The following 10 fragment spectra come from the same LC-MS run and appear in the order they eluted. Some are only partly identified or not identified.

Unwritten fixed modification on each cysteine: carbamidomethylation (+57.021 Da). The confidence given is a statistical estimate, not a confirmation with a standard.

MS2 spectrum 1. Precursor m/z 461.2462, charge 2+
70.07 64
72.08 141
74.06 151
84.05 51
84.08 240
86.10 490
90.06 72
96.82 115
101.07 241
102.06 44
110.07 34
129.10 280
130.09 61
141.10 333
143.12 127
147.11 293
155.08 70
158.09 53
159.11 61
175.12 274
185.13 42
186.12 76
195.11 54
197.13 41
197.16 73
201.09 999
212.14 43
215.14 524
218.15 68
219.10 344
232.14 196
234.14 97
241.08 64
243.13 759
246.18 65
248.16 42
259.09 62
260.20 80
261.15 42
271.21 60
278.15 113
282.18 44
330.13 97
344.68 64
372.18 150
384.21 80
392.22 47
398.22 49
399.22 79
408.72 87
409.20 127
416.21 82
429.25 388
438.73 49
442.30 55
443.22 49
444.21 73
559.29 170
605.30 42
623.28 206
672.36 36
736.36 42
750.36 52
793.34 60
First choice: unassigned

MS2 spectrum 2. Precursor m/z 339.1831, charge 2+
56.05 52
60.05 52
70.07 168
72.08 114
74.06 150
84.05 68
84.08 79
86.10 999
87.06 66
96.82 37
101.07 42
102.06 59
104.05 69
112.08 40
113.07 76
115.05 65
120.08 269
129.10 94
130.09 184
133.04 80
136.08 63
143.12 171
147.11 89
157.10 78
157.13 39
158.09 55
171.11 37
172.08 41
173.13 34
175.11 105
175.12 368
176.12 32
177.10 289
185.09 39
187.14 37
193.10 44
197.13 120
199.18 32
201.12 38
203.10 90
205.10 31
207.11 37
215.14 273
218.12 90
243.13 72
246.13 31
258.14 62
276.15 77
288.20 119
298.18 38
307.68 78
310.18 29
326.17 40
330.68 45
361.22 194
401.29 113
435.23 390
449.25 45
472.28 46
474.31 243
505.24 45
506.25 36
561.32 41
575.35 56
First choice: unassigned

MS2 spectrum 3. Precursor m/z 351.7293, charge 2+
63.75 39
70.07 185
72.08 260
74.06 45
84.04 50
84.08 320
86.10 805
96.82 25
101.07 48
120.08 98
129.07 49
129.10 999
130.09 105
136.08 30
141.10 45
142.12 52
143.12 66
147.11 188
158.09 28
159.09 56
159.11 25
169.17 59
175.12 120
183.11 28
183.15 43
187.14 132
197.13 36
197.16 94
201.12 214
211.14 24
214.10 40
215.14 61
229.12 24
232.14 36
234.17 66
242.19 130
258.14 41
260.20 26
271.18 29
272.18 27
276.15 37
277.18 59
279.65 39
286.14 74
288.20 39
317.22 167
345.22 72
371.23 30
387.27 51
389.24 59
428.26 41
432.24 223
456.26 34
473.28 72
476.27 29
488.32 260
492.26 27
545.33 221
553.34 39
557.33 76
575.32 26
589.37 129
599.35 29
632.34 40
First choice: LSGKGLK - high, 90%
Modified residues: none | Share of listed intensity explained: 48%
Fragment matches: {"y1": 147.11, "y2": 260.20, "y3": 317.22, "y6": 589.37, "b2": 201.12, "b3": 258.14, "y1-H2O": 129.10, "y1-NH3": 130.09, "y2-H2O": 242.19, "b2-H2O": 183.11, "immonium K-NH3": 84.08, "immonium L/I": 86.10}

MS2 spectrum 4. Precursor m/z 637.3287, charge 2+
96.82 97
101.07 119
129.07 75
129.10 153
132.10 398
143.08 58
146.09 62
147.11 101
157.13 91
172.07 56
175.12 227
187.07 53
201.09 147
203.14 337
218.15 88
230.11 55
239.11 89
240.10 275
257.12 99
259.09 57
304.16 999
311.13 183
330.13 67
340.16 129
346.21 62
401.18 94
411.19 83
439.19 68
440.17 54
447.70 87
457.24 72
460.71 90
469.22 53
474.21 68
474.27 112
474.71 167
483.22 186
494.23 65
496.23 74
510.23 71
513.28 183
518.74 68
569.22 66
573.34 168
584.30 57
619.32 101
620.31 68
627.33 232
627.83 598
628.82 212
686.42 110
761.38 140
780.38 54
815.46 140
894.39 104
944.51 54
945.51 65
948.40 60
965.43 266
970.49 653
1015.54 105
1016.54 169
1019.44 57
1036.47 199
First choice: RLQDAISADER - low, 40%
Fragment matches: {"y1": 175.12, "y2": 304.16, "y7": 761.38, "b4": 513.28, "b9": 970.49, "y3-H2O": 401.18, "y9-NH3²⁺": 494.23, "prec-NH3²⁺": 628.82, "immonium Q": 101.07}
Looks chimeric with: QQAEEIVQQAK (2+, m/z 636.34): y1 147.11, y2 218.15, b2 257.12, y3 346.21, y5 573.34, y6 686.42, y7 815.46, y9 1015.54

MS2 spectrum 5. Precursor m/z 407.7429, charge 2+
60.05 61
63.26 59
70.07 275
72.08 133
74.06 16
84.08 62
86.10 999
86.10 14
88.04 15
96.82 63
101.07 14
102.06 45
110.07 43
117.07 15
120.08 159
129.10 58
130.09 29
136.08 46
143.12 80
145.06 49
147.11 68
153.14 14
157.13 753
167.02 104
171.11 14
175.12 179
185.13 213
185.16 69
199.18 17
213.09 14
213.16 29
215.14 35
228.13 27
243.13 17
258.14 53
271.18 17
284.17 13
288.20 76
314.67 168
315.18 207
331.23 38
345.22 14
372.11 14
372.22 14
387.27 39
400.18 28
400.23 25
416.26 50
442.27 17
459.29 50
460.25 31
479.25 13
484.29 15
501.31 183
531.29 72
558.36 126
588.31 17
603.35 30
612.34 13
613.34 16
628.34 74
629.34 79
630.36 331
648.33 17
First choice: ALENVIR - high, 95%
Modified residues: none | Share of listed intensity explained: 56%
Fragment matches: {"y1": 175.12, "y2": 288.20, "y3": 387.27, "y4": 501.31, "y5": 630.36, "y6²⁺": 372.22, "b2": 185.13, "y2-NH3": 271.18, "y4-NH3": 484.29, "y5-H2O": 612.34, "a2": 157.13, "VI-CO internal": 185.16, "VI internal": 213.16, "LE-CO internal": 215.14, "LE internal": 243.13, "immonium V": 72.08, "immonium L/I": 86.10, "immonium E": 102.06}

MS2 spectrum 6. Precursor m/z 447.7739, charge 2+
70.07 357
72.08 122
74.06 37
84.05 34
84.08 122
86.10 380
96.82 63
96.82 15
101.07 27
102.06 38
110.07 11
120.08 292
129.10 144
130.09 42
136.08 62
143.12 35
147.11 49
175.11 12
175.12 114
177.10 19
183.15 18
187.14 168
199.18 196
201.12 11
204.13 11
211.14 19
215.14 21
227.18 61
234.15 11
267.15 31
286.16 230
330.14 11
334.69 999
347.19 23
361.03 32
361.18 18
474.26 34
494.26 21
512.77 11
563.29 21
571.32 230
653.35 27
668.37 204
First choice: LLPPLADR - moderate, 75%
Fragment matches: {"y1": 175.12, "y3": 361.18, "y4": 474.26, "y5": 571.32, "y5²⁺": 286.16, "y6": 668.37, "y6²⁺": 334.69, "b2": 227.18, "a2": 199.18, "LP-CO internal": 183.15, "LP internal": 211.14, "PPLAD internal": 494.26, "immonium P": 70.07, "immonium L/I": 86.10}

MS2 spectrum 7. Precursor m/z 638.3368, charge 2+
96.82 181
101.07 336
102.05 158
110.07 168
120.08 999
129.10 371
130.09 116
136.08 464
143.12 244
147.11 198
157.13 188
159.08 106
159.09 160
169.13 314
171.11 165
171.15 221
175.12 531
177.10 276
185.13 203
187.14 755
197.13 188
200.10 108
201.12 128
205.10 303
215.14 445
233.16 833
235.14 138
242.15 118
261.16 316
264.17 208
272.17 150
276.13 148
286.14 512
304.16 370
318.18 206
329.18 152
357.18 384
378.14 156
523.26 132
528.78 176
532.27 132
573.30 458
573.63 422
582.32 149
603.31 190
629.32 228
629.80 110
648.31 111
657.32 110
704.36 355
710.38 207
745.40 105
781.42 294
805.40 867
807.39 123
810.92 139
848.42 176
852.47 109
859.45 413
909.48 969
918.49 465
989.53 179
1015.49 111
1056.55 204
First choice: unknown
A peptide near this m/z would explain some peaks: GDLALTTAIDER (2+, m/z 637.83): y1 175.12, b3 286.14, y2 304.16, b4 357.18, y4 532.27, y5 603.31, y6 704.36, y7 805.40, y8 918.49, y9 989.53

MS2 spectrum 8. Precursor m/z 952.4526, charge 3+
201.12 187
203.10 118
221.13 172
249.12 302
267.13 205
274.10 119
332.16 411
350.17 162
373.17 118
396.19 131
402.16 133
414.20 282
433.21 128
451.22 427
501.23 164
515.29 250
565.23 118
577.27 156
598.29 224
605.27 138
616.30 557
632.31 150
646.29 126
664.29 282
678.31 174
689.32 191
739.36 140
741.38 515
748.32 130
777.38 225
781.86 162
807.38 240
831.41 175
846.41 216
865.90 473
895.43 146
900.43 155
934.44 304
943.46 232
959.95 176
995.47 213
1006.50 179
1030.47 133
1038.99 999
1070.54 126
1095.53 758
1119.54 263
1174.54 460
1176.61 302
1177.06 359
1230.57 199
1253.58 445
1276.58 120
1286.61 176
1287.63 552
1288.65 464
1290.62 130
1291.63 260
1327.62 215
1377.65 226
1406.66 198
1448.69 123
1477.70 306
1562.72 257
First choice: not identified

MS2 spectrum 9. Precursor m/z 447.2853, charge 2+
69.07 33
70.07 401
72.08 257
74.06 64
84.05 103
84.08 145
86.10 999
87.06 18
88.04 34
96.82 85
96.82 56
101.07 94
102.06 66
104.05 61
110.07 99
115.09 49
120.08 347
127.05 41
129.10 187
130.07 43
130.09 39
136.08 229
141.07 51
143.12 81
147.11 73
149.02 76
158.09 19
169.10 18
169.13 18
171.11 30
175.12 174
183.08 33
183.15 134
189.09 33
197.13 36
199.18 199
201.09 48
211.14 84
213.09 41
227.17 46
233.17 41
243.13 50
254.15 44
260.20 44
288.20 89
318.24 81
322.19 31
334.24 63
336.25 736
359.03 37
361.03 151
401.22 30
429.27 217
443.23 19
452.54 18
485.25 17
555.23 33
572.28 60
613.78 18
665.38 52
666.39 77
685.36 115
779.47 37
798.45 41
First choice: not identified

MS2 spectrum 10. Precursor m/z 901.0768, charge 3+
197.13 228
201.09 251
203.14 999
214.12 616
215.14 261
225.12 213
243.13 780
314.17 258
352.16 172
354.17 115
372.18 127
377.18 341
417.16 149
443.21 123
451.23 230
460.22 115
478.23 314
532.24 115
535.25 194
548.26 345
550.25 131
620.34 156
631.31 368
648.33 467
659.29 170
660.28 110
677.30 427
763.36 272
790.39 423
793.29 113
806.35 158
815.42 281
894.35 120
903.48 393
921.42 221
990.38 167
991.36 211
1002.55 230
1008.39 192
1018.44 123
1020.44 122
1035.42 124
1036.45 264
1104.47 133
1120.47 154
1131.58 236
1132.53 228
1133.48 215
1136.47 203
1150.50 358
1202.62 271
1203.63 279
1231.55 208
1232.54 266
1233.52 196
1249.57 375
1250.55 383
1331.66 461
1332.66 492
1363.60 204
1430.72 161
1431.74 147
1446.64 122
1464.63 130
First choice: no confident match

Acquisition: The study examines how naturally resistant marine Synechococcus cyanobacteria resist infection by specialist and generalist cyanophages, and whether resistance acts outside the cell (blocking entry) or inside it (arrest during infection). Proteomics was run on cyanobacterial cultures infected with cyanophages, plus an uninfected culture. The sample: organism: Synechococcus; treatment: uninfected. Enzymatic digestion was performed using trypsin. Spectra from Q Exactive, fragmentation method HCD.